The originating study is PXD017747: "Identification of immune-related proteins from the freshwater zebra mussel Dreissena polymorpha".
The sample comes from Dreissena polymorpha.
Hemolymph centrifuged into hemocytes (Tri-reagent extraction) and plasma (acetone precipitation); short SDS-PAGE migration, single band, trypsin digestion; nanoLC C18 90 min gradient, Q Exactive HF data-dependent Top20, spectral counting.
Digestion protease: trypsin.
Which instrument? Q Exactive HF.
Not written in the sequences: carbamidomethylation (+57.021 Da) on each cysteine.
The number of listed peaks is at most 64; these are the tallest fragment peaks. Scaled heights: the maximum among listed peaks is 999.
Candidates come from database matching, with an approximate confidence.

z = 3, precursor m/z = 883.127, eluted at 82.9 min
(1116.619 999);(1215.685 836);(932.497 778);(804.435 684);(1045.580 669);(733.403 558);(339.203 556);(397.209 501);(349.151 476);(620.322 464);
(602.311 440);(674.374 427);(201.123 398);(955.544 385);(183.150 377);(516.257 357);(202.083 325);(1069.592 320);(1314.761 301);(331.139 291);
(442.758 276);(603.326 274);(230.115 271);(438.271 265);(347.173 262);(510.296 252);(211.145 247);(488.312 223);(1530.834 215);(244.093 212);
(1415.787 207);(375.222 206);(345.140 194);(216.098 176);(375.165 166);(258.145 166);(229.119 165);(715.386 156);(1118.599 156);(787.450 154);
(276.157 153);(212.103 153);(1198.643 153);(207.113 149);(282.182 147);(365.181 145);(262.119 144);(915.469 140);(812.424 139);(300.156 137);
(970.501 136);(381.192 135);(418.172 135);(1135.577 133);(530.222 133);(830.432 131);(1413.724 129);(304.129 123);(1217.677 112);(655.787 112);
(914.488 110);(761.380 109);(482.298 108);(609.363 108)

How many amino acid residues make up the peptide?
25 residues long.

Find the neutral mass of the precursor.
M = (m/z − 1.00728) × 3 = 2646.359 Da.

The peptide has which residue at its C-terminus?
K (lysine).

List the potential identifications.
AGTYPIQVSAFVTNENAPIADIVEK, 0.99

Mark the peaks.
276.157 [y2 +EK], 375.222 [y3 +V], 488.312 [y4 +I], 603.326 [y5 +D], 674.374 [y6 +A], 787.450 [y7 +I], 442.758 [y8++ +P], 955.544 [y9 +A], 1069.592 [y10 +N], 1198.643 [y11 +E], 1413.724 [y13 +TN], 230.115 [b3 +AGT], 830.432 [b8], 1135.577 [b11 +SAF], 258.145 [y2-H2O], 212.103 [b3-H2O], 375.165 [b4-H2O], 812.424 [b8-H2O], 970.501 [b10-H2O], 282.182 [int API], 300.156 [int IAD], 339.203 [int PIQ], 345.140 [int TNE], 397.209 [int PIAD], 438.271 [int PIQV], 510.296 [int PIADI], 609.363 [int PIADIV]

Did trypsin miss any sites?
Missed sites: 0.